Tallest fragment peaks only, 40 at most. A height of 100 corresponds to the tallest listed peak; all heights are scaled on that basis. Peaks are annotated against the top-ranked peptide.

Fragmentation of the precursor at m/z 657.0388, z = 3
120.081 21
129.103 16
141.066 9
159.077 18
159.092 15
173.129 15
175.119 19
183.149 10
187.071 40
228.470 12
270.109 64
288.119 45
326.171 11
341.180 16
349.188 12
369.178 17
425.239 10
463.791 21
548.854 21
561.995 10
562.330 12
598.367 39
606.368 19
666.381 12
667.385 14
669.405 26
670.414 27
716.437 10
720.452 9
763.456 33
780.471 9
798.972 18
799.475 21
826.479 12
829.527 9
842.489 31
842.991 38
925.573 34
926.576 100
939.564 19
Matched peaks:
m/z 187.07: b2
m/z 842.99: y14++ isotope
m/z 763.46: y12++
m/z 842.49: y14++
m/z 670.41: y11++
m/z 799.48: y13++ isotope
m/z 120.08: imm(F)
m/z 548.85: y9++
m/z 606.37: y10++
m/z 175.12: y1
m/z 798.97: y13++
m/z 159.08: a2
m/z 159.09: imm(W)
m/z 562.33: y14+++ isotope
m/z 562.00: y14+++
m/z 720.45: y6-NH3
Peptide matches: {"ADVSAWKDLFVPRPVLR": "99%"}
Modified residues: none
Molecular formula: C92H145N25O23
Precursor mass error: +0.0 ppm
Intensity explained: 39%
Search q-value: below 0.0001
Protein's organism: Homo sapiens

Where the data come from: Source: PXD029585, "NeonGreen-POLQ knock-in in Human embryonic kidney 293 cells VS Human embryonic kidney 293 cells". Sample origin: Homo sapiens. Sample conditions: strain: HEK-293T; material: nuclear extract; extract: mNeonGreen-Trap immunoprecipitation. Proteins were subjected to digestion with trypsin. The fragmentation method was HCD, and the measurements were made on Orbitrap Exploris 480.